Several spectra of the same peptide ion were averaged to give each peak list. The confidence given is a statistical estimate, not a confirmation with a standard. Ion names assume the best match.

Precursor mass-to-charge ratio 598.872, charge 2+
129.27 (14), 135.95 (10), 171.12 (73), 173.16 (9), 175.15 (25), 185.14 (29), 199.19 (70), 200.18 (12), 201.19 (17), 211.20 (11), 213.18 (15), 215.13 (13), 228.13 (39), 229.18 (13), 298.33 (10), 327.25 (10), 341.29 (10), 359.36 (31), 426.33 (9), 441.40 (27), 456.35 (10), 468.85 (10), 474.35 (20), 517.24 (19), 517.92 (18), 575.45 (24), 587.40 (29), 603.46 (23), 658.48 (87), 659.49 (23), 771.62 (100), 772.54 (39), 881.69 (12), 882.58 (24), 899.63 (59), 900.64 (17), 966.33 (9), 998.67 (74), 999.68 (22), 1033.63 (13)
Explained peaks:
m/z 175.15: y1 +R
m/z 359.36: y3 +LA
m/z 474.35: y4 +D
m/z 587.40: y5 +L
m/z 658.48: y6 +A
m/z 771.62: y7 +I
m/z 899.63: y8 +Q
m/z 998.67: y9 +V
m/z 199.19: b2 +VV
m/z 298.33: b3 +V
m/z 426.33: b4 +Q
m/z 228.13: y2-H2O
m/z 341.29: y3-H2O
m/z 456.35: y4-H2O
m/z 882.58: y8-NH3
m/z 171.12: a2
m/z 659.49: y6 iso1
m/z 772.54: y7 iso1
m/z 900.64: y8 iso1
m/z 999.68: y9 iso1
Rank 1: VVVQIALDLAR
Match confidence: near certain
Calculated monoisotopic mass: 1195.7289 Da
Bonds covered: 8 of 10

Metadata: In terms of species, the sample is from Zea mays. Peptide fragmentation: HCD. Fragment masses are of low resolution, good to about 0.5 m/z.